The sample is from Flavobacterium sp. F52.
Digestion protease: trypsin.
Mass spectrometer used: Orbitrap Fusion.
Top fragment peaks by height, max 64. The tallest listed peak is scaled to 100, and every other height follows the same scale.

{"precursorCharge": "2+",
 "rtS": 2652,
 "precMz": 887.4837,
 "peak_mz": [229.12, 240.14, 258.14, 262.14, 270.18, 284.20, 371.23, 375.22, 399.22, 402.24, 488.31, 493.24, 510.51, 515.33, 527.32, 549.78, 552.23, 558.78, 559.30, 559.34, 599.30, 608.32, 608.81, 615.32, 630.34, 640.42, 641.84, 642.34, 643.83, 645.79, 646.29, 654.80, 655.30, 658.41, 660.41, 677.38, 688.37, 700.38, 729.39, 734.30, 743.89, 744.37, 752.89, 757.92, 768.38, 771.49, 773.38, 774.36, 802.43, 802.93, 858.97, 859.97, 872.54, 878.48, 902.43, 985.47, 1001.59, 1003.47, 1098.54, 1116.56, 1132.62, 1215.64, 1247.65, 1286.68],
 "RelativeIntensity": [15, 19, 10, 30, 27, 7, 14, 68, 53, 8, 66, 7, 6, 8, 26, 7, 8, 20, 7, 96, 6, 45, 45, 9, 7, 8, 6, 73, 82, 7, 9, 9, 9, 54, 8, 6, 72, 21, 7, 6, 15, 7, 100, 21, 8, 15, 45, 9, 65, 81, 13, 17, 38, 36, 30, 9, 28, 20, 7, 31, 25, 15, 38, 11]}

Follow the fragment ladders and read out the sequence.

Given a precursor m/z of 887.4837 and a charge of 2+, the neutral mass equals 1772.953 Da.

y series (read from the C-terminus; start 19.018, water plus a proton):
y2 262.14: +243.12 = possibly D + K, or R + S (order not shown)
y3 375.22: +113.08 = L/I
y4 488.31: +113.09 = L/I
y5 559.34: +71.03 = A
y6 658.41: +99.07 = V
y7 771.49: +113.08 = L/I
y8 872.54: +101.05 = T
y9 1001.59: +129.05 = E
y10 1132.62: +131.03 = M
y11 1247.65: +115.03 = D
From the last y ion up to MH+: 526.31 = a gap, left open

b ladder (N-terminus first), start = proton (1.007):
b 270.18: +269.17 = possibly L/I + R (order not shown)
b 399.22: +129.04 = E
b 527.32: +128.10 = K
b 642.34: +115.02 = D
b 773.38: +131.04 = M
b 902.43: +129.05 = E
b 1003.47: +101.04 = T
b 1116.56: +113.09 = L/I
b 1215.64: +99.08 = V
b 1286.68: +71.04 = A

So far the sequence reads [269.17]EKDMETLVALL[243.12], with masses in place of the unread parts. Leu and Ile weigh the same, so both are written L.

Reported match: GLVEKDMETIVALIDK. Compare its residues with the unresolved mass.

269.17 = GLV (calculated 269.174)
243.12 = DK (calculated 243.122)
The peptide's calculated mass is 1772.959 Da.

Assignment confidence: firm
Annotation: 262.14 is y2; 375.22 is y3; 488.31 is y4; 559.34 is y5; 658.41 is y6; 771.49 is y7; 872.54 is y8; 1001.59 is y9; 1132.62 is y10; 1247.65 is y11; 688.37 is y12 2+; 752.89 is y13 2+; 802.43 is y14 2+; 858.97 is y15 2+; 270.18 is b3; 399.22 is b4; 527.32 is b5; 642.34 is b6; 773.38 is b7; 902.43 is b8; 1003.47 is b9; 1116.56 is b10; 558.78 is b10 2+; 1215.64 is b11; 608.32 is b11 2+; 1286.68 is b12; 643.83 is b12 2+; 700.38 is b13 2+; 615.32 is y11-H2O 2+; 743.89 is y13-H2O 2+; 985.47 is b9-H2O; 493.24 is b9-H2O 2+; 1098.54 is b10-H2O; 549.78 is b10-H2O 2+; 599.30 is b11-H2O 2+; 371.23 is a4; 878.48 is precursor-H2O 2+; 240.14 is internal EK-H2O; 258.14 is internal EK; 284.20 is internal IVA; 608.81 is b11 2+ M+1; 802.93 is y14 2+ M+1